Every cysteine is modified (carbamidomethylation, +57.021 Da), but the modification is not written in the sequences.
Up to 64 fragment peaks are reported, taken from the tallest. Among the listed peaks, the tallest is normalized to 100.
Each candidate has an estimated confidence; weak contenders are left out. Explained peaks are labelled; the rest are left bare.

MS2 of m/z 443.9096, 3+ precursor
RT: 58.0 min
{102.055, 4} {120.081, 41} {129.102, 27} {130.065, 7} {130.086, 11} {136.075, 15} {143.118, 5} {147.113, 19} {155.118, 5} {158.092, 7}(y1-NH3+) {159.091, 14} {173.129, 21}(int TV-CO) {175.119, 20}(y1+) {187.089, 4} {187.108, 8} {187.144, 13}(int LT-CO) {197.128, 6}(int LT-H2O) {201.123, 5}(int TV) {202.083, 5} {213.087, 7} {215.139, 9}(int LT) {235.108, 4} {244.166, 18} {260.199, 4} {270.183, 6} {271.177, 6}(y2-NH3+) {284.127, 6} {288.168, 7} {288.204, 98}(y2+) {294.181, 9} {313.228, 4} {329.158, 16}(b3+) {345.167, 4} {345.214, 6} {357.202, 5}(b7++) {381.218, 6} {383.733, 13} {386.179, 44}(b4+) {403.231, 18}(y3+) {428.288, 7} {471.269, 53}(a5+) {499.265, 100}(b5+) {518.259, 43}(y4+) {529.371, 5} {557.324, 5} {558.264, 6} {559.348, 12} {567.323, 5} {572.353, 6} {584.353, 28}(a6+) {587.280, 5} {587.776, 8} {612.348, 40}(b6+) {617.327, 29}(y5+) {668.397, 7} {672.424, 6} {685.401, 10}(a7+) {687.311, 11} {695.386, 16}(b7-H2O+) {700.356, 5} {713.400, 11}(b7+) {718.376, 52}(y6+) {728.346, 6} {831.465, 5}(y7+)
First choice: RGDGLLTVDDLR
Chance of being right: 99%
Could also be: -
Mods: none
Calculated monoisotopic mass: 1328.7048 Da
Precursor error: +1.6 ppm
Matched intensity: 65%
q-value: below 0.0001
Protein's organism: Toxoplasma gondii
Order taken from the database: R1-D3

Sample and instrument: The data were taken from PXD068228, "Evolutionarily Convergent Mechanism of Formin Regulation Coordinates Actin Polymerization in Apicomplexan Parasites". The material is from Toxoplasma gondii ME49. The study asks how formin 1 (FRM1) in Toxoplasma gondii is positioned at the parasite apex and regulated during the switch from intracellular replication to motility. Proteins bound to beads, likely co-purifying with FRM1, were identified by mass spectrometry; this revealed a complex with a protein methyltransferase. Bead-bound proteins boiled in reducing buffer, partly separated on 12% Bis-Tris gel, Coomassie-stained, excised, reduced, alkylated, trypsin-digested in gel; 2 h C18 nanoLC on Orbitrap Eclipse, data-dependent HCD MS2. The sample: strain: ME49; extract: in-gel tryptic digest. Enzyme: trypsin. What were the spectra measured on? Orbitrap Eclipse.